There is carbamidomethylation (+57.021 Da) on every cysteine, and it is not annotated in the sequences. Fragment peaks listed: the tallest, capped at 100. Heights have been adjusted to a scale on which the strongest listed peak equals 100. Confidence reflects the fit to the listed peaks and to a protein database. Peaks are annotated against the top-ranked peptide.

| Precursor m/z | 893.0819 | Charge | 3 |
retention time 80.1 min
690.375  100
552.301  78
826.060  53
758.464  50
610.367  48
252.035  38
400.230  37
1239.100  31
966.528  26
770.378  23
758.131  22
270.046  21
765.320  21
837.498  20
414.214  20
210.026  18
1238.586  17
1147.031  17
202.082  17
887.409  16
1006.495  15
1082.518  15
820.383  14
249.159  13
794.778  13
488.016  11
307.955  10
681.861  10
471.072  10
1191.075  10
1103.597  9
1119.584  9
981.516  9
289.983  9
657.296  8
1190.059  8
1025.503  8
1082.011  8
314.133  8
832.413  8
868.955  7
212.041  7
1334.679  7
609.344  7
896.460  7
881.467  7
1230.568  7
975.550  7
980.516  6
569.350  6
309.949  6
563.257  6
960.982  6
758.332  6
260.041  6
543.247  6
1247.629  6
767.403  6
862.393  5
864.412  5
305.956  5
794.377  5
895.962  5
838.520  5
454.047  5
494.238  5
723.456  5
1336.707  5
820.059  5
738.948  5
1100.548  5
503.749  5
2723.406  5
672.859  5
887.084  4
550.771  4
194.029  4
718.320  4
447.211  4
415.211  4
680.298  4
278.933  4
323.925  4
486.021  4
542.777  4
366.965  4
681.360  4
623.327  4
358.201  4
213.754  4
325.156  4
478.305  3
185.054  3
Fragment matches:
m/z 563.257: y4
m/z 765.320: y6 +SD
m/z 447.211: y7^2 +K
m/z 1006.495: y8 +I
m/z 503.749: y8^2
m/z 1119.584: y9 +L
m/z 1247.629: y10 +Q
m/z 1334.679: y11 +S
m/z 767.403: y13^2 +AQ
m/z 895.962: y15^2 +KE
m/z 1082.011: y18^2 +NEE
m/z 1190.059: y20^2 +SE
m/z 1238.586: y21^2 +P
m/z 826.060: y21^3
m/z 202.082: b2 +SN
m/z 185.054: b2-17
m/z 887.084: precursor-18^3
m/z 887.409: precursor-17^3
m/z 896.460: y15^2 iso1
m/z 1082.518: y18^2 iso1
Candidate: SNPSENEEKEAQSQLIKSDEMQR - 90%
Modifications: none | Calculated mass: 2676.2297 Da | Error: -2.2 ppm | Matched intensity: 20% | Cleavages seen: 12 of 22 | From protein: DnaJ homolog subfamily C member 3 (DNAJC3, Q13217) | Taxon: Homo sapiens | Residues the ladder does not order: S1-N2, S4-E5, N6-E8, K9-E10, A11-Q12, S18-D19, E20-R23

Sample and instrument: Organisms in this study: Homo sapiens and Mus musculus. Digestion of the proteins employed trypsin. Analysis was carried out on Q Exactive.